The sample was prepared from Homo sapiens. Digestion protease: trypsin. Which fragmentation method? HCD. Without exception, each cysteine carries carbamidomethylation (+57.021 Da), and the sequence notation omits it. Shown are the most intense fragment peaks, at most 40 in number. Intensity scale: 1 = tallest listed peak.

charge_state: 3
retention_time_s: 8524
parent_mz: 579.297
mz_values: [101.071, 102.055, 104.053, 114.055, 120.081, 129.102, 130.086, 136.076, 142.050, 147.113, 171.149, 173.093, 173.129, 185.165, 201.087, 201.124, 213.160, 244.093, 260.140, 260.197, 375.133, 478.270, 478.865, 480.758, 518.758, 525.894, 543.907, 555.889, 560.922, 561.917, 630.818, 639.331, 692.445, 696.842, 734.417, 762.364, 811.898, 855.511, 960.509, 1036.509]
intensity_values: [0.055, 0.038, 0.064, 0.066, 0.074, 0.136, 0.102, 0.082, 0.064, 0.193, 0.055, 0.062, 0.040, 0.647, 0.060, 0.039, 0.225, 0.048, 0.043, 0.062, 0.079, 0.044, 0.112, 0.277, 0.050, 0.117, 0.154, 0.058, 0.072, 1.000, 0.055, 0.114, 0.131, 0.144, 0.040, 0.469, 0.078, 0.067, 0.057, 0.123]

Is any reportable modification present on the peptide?
None to report.

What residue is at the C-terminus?
Lysine (K).

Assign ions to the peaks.
mz,ion
147.113,y1 +K
260.197,y2 +L
478.270,y4 +SM
1036.509,y9
518.758,y9(2+)
639.331,y11(2+) +QI
696.842,y12(2+) +D
762.364,y13(2+) +M
811.898,y14(2+) +V
213.160,b2 +LV
129.102,y1-18
130.086,y1-17
630.818,y11-17(2+)
185.165,a2
173.093,int. EA-28
173.129,int. IS-28
201.087,int. EA
201.124,int. IS
244.093,int. DQ
375.133,int. MDQ
101.071,imm Q
102.055,imm E
104.053,imm M

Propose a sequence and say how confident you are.
LVMDQISEARDSMLK - 0.99

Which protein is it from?
Histone deacetylase complex subunit SAP130 (SAP130, Q9H0E3), residues 1004 to 1018.

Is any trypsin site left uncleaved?
1, after R10.

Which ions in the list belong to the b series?
b2.

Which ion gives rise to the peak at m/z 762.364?
Ion y13(2+) is the peak at m/z 762.364: the last 13 residues (MDQISEARDSMLK), charge 2+.